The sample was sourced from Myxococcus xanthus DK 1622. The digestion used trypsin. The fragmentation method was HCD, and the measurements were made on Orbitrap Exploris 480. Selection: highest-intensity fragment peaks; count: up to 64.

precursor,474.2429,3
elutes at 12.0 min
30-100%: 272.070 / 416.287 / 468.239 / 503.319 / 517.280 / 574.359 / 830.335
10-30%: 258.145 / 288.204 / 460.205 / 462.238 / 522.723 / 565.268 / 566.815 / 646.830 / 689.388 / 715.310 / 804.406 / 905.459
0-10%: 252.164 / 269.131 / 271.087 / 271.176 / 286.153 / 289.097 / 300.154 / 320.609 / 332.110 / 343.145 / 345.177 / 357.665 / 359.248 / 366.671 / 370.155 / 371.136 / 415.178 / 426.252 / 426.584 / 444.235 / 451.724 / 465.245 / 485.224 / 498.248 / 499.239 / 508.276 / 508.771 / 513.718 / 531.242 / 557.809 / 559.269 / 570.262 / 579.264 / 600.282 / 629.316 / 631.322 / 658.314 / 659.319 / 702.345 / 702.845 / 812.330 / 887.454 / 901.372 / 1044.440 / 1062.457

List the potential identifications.
QC(cam)VKTDDASGIVK (0.99)

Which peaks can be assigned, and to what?
y4	416.287
y5	503.319
y5²⁺	252.164
y6	574.359
y7	689.388
y8	804.406
y9	905.459
y10²⁺	517.280
y11²⁺	566.815
y12²⁺	646.830
b2	289.097
b6²⁺	366.671
b10	1062.457
y9-H2O	887.454
y10-H2O²⁺	508.276
y10-NH3²⁺	508.771
y11-H2O²⁺	557.809
b2-H2O	271.087
b2-NH3	272.070
b3-H2O	370.155
b3-NH3	371.136
b4-H2O	498.248
b4-NH3	499.239
b5-NH3	600.282
b5-H2O²⁺	300.154
b6-NH3	715.310
b6-H2O²⁺	357.665
b7-NH3	830.335
b7-H2O²⁺	415.178
b8-NH3	901.372
b10-H2O	1044.440
b10-H2O²⁺	522.723
b11-H2O²⁺	579.264
prec-H2O³⁺	468.239
internal-SGI	258.145
internal-TDD	332.110
internal-KTD	345.177
internal-KTDD	460.205

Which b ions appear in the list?
b2, b6 and b10.

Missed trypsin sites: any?
1 missed, following K4.

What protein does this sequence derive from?
Restriction/modification enzyme (MXAN_1808, Q1DBB9), residues 1587 to 1599.

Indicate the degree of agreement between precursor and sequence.
Theoretical m/z 474.2415; mass error +2.9 ppm.